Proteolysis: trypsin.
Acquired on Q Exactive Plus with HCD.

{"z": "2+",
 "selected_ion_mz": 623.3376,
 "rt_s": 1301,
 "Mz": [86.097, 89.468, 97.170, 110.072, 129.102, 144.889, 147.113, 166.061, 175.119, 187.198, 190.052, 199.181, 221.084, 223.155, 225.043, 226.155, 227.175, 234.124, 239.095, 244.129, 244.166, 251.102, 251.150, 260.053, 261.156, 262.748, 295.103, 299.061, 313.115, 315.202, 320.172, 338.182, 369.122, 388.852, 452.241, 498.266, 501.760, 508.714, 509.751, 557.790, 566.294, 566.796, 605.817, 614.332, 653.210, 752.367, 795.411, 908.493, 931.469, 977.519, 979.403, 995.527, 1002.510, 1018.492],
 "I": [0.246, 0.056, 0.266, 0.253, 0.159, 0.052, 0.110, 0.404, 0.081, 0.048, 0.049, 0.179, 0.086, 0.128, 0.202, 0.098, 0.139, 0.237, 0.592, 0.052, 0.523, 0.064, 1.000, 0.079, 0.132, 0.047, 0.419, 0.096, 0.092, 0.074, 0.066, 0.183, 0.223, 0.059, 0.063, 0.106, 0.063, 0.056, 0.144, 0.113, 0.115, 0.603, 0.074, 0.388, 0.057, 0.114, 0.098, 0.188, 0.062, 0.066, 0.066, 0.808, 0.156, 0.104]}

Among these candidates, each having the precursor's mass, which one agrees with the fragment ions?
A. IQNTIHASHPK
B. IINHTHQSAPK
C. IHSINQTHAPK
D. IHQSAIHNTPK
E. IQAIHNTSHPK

Choose C, IHSINQTHAPK. b and y ions that find a matching peak: 5 for A, 8 for B, 13 for C, 8 for D and 5 for E.

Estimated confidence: 99%
Peak annotations:
251.15 → b2
995.53 → y9
566.80 → y10 2+
244.17 → y2
614.33 → precursor-H2O 2+
110.07 → imm H
86.10 → imm L/I
908.49 → y8
338.18 → b3
129.10 → y1-H2O
1002.51 → b9
223.16 → a2
557.79 → y10-H2O 2+
147.11 → y1
498.27 → y9 2+
795.41 → y7
226.16 → y2-H2O
315.20 → y3
320.17 → b3-H2O
977.52 → y9-H2O
501.76 → b9 2+
931.47 → b8